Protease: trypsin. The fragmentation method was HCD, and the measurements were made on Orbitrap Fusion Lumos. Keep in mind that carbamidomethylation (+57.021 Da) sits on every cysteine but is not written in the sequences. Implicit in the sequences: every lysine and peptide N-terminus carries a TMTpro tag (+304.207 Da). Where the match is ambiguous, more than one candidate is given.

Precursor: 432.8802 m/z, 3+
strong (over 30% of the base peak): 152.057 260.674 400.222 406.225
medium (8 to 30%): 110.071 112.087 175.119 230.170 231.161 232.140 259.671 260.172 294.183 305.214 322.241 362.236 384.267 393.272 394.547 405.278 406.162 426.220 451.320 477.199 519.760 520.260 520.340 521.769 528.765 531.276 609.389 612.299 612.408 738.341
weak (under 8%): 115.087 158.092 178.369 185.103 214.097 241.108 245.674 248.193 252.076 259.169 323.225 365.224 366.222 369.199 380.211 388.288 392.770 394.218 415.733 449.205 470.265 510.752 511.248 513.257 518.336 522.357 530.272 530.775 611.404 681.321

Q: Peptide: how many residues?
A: The peptide has 8 residues.

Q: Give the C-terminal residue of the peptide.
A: Residue: arginine (R).

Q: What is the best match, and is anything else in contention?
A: RGS[Phospho]WGHGR
ID confidence: 0.99
Lower-ranked matches: none found

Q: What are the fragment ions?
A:
mz,ion
110.07,imm H
112.09,imm R-17
158.09,y1-17
175.12,y1
185.10,y3^2
231.16,b1^2
232.14,y2
259.67,b2^2
294.18,b3-98^2
305.21,intact tag
369.20,y3
400.22,prec-98^3
415.73,b5-98^2
426.22,y4
518.34,b2
612.30,y5
681.32,y6-98
738.34,y7-98

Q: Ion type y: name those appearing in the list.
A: y1, y2, y3, y4 and y5.